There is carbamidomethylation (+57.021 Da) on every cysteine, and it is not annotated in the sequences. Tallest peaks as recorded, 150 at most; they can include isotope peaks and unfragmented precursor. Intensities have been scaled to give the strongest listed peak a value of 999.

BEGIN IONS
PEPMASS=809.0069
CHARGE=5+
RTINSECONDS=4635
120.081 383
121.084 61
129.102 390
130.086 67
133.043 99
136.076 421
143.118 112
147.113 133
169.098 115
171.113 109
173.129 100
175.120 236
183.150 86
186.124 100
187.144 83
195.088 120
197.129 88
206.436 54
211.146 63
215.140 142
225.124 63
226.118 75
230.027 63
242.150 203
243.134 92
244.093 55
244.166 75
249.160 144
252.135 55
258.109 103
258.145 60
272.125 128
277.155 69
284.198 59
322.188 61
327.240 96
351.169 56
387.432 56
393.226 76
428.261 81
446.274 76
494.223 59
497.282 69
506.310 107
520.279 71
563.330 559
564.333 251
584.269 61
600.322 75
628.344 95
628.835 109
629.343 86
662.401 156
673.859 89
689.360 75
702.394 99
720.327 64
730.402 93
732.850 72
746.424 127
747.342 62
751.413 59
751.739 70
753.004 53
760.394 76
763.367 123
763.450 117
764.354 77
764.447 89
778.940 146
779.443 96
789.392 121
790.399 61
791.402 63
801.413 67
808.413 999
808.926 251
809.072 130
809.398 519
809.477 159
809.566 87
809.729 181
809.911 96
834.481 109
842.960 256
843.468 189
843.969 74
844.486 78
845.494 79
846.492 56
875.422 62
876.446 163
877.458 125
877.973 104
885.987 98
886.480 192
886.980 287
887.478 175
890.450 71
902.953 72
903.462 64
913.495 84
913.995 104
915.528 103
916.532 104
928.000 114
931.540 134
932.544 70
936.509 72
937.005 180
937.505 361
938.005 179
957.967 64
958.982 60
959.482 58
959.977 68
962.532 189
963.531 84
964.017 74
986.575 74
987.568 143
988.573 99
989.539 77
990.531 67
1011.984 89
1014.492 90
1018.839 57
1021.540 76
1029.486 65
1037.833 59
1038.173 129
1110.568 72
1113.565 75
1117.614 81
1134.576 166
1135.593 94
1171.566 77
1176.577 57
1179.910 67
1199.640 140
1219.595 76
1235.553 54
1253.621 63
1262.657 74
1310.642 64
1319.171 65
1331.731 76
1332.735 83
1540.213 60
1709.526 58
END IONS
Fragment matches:
mz,ion
563.330,y5
136.076,imm(Y)
120.081,imm(F)
937.505,y18(2+) isotope
886.980,y17(2+) isotope
842.960,y16(2+)
564.333,y5 isotope
175.120,y1
242.150,internal GLA
886.480,y17(2+)
843.468,y16(2+) isotope
937.005,y18(2+)
938.005,y18(2+) 2nd isotope
887.478,y17(2+) 2nd isotope
876.446,b7
662.401,y6
778.940,y15(2+)
249.160,a2
931.540,y9
746.424,y7-NH3
877.458,b7 isotope
763.367,b6
789.392,y22(3+)
763.450,y7
928.000,y18-H2O(2+)
834.481,y8
506.310,y4
877.973,y17-NH3(2+)
133.043,imm(C(cam))
779.443,y15(2+) isotope
764.447,y7 isotope
989.539,b8
393.226,y3
1219.595,b10
843.969,y16(2+) 2nd isotope
902.953,b16(2+)
1110.568,y21-NH3(2+)
520.279,b4
932.544,y9 isotope
277.155,b2
801.413,b14-NH3(2+)
1319.171,y25(2+)
903.462,b16(2+) isotope
1310.642,y25-NH3(2+)
121.084,imm(F) isotope
322.188,y2
258.145,internal TVG
Likeliest peptide: LYKDDQLLDDGKTLGECGFTSQTARPQ(deam)APATVGLAFR
Match confidence: 80%
Other candidates: LYKDDQLLDDGKTLGECGFTSQ(deam)TARPQAPATVGLAFR - 15%
These differ only in where the modification sits.
Source protein: Elongin-B (ELOB, Q15370)
Location: 44-80

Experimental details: Source organism: Homo sapiens. The sample: clinical group: histologically normal; time: fetal; material: heart; extract: basic reversed-phase peptide fractionation; method: basic reversed-phase fractionation, LTQ Orbitrap Elite; fraction: 09. Digestion was done with trypsin. The fragmentation method was HCD.